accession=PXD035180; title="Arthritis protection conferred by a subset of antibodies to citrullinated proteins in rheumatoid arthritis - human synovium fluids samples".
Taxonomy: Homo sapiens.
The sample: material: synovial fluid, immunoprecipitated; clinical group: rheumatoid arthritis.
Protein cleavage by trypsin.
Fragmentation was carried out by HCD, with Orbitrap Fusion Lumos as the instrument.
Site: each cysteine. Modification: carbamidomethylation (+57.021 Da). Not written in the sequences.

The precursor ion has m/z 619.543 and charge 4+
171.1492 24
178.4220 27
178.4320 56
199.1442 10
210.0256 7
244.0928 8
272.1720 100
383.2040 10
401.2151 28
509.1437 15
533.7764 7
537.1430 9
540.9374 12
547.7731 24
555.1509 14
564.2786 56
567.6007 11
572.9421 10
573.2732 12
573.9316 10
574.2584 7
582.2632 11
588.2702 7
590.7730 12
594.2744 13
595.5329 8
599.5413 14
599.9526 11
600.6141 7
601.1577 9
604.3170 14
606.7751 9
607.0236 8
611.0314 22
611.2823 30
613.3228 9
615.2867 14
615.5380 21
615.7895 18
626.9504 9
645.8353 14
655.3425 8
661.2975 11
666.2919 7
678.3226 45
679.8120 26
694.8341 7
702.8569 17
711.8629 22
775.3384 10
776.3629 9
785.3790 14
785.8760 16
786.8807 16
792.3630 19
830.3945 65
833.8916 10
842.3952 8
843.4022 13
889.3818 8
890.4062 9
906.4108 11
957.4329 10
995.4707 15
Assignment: DQT[-18.0106]IRFDHVITNM[+15.9949]NNNYEPR (prob. 40%) / DQTIRFD[-18.0106]HVITNM[+15.9949]NNNYEPR (prob. 40%)
The fragments leave the site open.
Measured neutral mass: 2474.143 Da
Matched peaks (top candidate): y2 = 272.1720; y4 = 564.2786; y5 = 678.3226; y3 = 401.2151; b9(2+) = 547.7731; b12(2+) = 711.8629; precursor-NH3(4+) M+1 = 615.5380; y6 = 792.3630; precursor-NH3(4+) M+2 = 615.7895; b12-H2O(2+) = 702.8569; b13(2+) M+1 = 785.8760; b8 = 995.4707; precursor-NH3(4+) = 615.2867; b13(2+) = 785.3790; b11-H2O(2+) = 645.8353; b10(2+) = 604.3170; y5-NH3 = 661.2975; y7 = 906.4108; b15(3+) = 599.9526; b14-NH3(2+) = 833.8916; y3-H2O = 383.2040; y6-NH3 = 775.3384; y7-NH3 = 889.3818; b14(2+) = 842.3952; b2 = 244.0928